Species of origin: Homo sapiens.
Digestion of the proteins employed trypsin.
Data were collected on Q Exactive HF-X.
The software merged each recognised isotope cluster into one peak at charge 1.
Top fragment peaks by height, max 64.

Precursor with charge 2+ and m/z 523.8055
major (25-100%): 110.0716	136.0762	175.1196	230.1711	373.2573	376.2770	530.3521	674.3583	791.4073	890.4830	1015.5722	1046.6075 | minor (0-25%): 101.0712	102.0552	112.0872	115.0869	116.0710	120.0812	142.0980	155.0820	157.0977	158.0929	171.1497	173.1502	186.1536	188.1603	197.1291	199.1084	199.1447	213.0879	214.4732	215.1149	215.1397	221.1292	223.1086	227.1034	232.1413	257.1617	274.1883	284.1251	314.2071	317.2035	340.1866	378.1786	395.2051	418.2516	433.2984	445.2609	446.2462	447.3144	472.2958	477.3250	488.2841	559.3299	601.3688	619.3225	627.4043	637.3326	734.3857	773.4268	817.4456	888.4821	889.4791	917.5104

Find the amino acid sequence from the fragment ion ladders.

The precursor, m/z 523.8055 with charge state 2+, has neutral mass 1045.596 Da.

y series, C-terminal end first, starting from the mass of water plus a proton (19.018):
y1 175.1196: +156.1018 = R
y2 274.1883: +99.0687 = V
y3 373.2573: +99.0690 = V
y4 488.2841: +115.0268 = D
y5 601.3688: +113.0847 = L/I
Step from the last y ion to MH+: 445.23 = a gap consistent with D + T, or E + S, after taking off the terminal +229.16

b series, N-terminal end first, starting from the mass of a proton (1.007):
b1 317.2035: +316.1962 = S with the terminal +229.16
b2 446.2462: +129.0427 = E
b3 559.3299: +113.0837 = L/I
b4 674.3583: +115.0284 = D
b5 773.4268: +99.0685 = V
What remains between the final b ion and the whole peptide (MH+, less water)? 255.17 = a gap consistent with R + V

Assigned peptide (tmt)-SELDVVR, theoretical mass 1045.597 Da. Telling L from I takes more than these masses.

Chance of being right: 95%
Ion assignments: {"y1 +R": 175.1196, "y2 +V": 274.1883, "y3 +V": 373.2573, "y4 +D": 488.2841, "y5 +L": 601.3688, "b1 +(tmt)-S": 317.2035, "b2 +E": 446.2462, "b3 +L": 559.3299, "b4 +D": 674.3583, "b5 +V": 773.4268, "y1-NH3": 158.0929, "y2-NH3": 257.1617, "a2": 418.2516, "precursor": 1046.6075, "imm E": 102.0552, "imm R-NH3": 112.0872, "tag ion": 230.1711}